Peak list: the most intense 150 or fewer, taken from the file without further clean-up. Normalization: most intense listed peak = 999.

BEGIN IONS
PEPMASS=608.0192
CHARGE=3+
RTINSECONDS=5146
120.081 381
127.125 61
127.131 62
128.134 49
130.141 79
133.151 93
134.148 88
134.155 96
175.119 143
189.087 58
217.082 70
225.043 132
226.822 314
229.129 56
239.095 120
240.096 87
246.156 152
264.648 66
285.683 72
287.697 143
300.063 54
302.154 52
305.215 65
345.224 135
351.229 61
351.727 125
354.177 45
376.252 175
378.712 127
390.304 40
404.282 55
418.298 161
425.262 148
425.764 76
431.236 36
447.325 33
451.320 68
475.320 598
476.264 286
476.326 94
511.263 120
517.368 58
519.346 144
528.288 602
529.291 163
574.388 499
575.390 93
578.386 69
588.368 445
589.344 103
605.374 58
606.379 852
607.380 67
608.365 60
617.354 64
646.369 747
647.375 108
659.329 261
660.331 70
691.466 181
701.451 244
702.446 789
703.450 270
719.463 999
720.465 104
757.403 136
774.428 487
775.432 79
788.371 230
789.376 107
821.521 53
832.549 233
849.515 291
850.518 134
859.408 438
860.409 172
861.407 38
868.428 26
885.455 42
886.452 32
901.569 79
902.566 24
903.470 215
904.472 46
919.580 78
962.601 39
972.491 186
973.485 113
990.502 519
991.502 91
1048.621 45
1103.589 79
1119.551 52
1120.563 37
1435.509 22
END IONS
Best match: [+304.2071]-LTSLLSEQGIMVAR (0.99)
Calculated monoisotopic mass: 1821.0355 Da; Intensity explained: 51%; Observed mass: 1821.036 Da
Ion assignments: {"127.125": "tag reporter", "127.131": "tag reporter", "128.134": "tag reporter", "130.141": "tag reporter", "133.151": "tag reporter", "134.148": "tag reporter", "134.155": "tag reporter", "175.119": "y1", "189.087": "TS internal", "217.082": "SE internal", "229.129": "y2-NH3", "246.156": "y2", "302.154": "GIM internal", "305.215": "intact tag", "345.224": "y3", "390.304": "a1", "418.298": "b1", "476.264": "y4", "519.346": "b2", "578.386": "a3", "588.368": "b3-H2O", "589.344": "y5", "606.379": "b3", "607.380": "b3 isotope", "646.369": "y6", "647.375": "y6 isotope", "691.466": "a4", "701.451": "b4-H2O", "719.463": "b4", "720.465": "b4 isotope", "757.403": "y7-NH3", "774.428": "y7", "775.432": "y7 isotope", "832.549": "b5", "885.455": "y8-H2O", "886.452": "y8-H2O isotope", "901.569": "b6-H2O", "902.566": "b6-H2O isotope", "903.470": "y8", "904.472": "y8 isotope", "919.580": "b6", "972.491": "y9-H2O", "990.502": "y9", "991.502": "y9 isotope", "1048.621": "b7", "1103.589": "y10"}
Apparently also in the isolation window: [+304.2071]-AVVQFLAEMPGQAR (3+, m/z 607.67): y4 431.236, b2 475.320, y5 528.288, b3 574.388, y6 659.329, b4 702.446, y7 788.371, b5 849.515, y8 859.408, b6 962.601

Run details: The peptides result from digestion with trypsin. Instrument = Orbitrap Fusion Lumos.